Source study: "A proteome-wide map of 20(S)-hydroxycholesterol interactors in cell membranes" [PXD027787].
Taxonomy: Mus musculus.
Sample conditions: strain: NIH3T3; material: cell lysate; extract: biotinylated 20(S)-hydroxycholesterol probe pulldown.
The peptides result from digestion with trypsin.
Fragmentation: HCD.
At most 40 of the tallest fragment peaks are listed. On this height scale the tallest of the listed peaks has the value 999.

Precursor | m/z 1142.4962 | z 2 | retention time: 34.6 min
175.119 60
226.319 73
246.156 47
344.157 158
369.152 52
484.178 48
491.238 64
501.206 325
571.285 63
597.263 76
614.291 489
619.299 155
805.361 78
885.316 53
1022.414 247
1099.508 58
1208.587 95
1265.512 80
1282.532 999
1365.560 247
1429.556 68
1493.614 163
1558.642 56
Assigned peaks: y1 +R 175.119 | y2 +A 246.156 | y4 +NM 491.238 | y5 +Q 619.299 | y7 +GE 805.361 | y9 +GC(cam) 1022.414 | y11 +PY 1282.532 | y12 +M(ox) 1429.556 | b4 501.206 | b5 +L 614.291 | b9 1099.508 | y11-NH3 1265.512 | y12-CH4SO 1365.560 | b3-H2O 369.152 | b4-NH3 484.178 | b5-NH3 597.263 | internal TQN 344.157
Proposed sequence: (carb)-NTQNLLQM(ox)PYGC(cam)GEQNMAR
Confidence: 80%
Measured neutral mass: 2282.978 Da